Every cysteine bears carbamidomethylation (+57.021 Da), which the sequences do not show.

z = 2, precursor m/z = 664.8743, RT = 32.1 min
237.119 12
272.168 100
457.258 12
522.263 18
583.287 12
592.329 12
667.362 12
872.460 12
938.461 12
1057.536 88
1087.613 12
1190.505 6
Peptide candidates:
* AVTKKEQGQSPR (low, 45%)
* SEVVALNLTGKPT (very low, 5%)
* other (low, 50%)
Measured neutral mass: 1327.734 Da
Fragment matches (top candidate): [(272.17, "b3+"), (1057.54, "b10+")]

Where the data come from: Digested with trypsin.